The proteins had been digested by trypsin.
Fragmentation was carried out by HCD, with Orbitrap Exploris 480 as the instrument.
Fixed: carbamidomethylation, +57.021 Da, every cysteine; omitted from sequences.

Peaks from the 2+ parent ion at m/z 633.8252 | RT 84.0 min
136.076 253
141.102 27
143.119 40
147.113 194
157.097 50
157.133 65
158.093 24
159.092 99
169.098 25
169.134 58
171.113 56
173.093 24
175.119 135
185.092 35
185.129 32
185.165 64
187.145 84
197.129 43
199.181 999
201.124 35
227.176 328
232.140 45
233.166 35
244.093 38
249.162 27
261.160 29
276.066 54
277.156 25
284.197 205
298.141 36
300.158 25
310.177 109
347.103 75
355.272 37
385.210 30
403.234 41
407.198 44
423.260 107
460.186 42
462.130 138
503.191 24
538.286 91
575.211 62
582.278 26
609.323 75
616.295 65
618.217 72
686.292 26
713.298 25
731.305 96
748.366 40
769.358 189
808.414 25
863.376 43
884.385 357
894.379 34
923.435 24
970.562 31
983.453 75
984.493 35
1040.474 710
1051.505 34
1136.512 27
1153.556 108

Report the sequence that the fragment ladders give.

Precursor neutral mass is 1265.636 Da (m/z 633.8252, charge state 2+).

Series: y; read from: C-terminus; start: water plus a proton (19.018):
y1 147.113: +128.095 = K
y2 310.177: +163.064 = Y
y3 423.260: +113.083 = L/I
y4 538.286: +115.026 = D
y5 609.323: +71.037 = A
y6 769.358: +160.035 = C(+57.02)
y7 884.385: +115.027 = D
y8 983.453: +99.068 = V
y9 1040.474: +57.021 = G
y10 1153.556: +113.082 = L/I
How far from the last y ion to MH+? 113.09 = L/I

b series | from N-terminus | start H+ (1.007):
b2 227.176: +226.169 = maybe L/I + L/I
b3 284.197: +57.021 = G

Answer: the peptide is LLGVDCADLYK, with calculated mass 1265.633 Da. Caveat: nothing in these steps tells L from I.

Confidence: 99%
Matched peaks:
imm Y 136.076
internal LG-CO 143.119
y1 147.113
internal GV 157.097
internal LG 171.113
a2 199.181
b2 227.176
internal LY-CO 249.162
internal DC 276.066
internal LY 277.156
b3 284.197
internal ADL 300.158
y2 310.177
internal DCA 347.103
internal LGVD 385.210
y3 423.260
internal CADL 460.186
internal DCAD 462.130
y4 538.286
y5 609.323
y6 769.358
y7 884.385
y8 983.453
y9 1040.474
y10 1153.556